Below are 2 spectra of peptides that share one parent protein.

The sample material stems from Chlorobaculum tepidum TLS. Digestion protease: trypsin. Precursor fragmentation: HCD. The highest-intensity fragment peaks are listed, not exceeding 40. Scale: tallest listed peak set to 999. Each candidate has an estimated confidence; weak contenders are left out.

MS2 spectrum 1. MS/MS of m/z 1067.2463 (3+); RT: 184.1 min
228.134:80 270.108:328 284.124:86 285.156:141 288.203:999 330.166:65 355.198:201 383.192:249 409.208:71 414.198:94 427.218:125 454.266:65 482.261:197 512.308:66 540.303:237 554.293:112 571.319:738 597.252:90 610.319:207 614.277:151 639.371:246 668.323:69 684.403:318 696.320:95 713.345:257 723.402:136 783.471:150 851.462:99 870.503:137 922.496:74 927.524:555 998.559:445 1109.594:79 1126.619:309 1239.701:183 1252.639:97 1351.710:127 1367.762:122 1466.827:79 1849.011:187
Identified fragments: internal VQ (228.13); internal PGD (270.11); internal PAD (284.12); b3 (285.16); y2 (288.20); internal LSE (330.17); internal PGDI (383.19); b4 (414.20); internal PLSE (427.22); internal PGDIV (482.26); internal PLSEL (540.30); y5-NH3 (554.29); y5 (571.32); b6-NH3 (597.25); internal PGDIVQ (610.32); b6 (614.28); internal PLSELV (639.37); y6 (684.40); b7-NH3 (696.32); b7 (713.35); y7 (783.47); y8 (870.50); y9 (927.52); y10 (998.56); y11-NH3 (1109.59); y11 (1126.62); y12 (1239.70); b12 (1252.64); b13 (1351.71); y13 (1367.76); y14 (1466.83); y18 (1849.01)
Top candidate: NGLEAEVPLSELVPGDIVQLQAGSVIPADLR
Conf.: 99%

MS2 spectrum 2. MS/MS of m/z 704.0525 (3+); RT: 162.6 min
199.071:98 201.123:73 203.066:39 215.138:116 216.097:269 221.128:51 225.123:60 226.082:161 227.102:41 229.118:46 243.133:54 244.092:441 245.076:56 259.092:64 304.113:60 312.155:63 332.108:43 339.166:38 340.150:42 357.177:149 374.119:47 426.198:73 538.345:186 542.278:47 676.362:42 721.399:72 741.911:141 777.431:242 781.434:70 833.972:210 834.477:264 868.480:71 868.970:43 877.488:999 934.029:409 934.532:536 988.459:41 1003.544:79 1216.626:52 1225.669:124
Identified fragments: internal IS (201.12); internal EI-CO (215.14); a2 (216.10); internal EI-H2O (225.12); b2-H2O (226.08); internal DI (229.12); internal EI (243.13); b2 (244.09); b3-H2O (339.17); b3-NH3 (340.15); b3 (357.18); b4-H2O (426.20); y4 (538.35); y12^2 (741.91); y13^2 (777.43); y6 (781.43); y14^2 (833.97); y14^2 isotope (834.48); y15-H2O^2 (868.48); y15-NH3^2 (868.97); y15^2 (877.49); y16^2 (934.03); y16^2 isotope (934.53); b11 (1216.63); y10 (1225.67)
Top candidate: NEISLATRPSFLQDILHR
Conf.: 99%

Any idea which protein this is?
Magnesium-transporting ATPase, P-type 1 (mgt, Q8KEQ5).

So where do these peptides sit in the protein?
NEISLATRPSFLQDILHR (68-85), NGLEAEVPLSELVPGDIVQLQAGSVIPADLR (151-181).

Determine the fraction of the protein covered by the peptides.
Out of 886 residues, 49; that is 6%.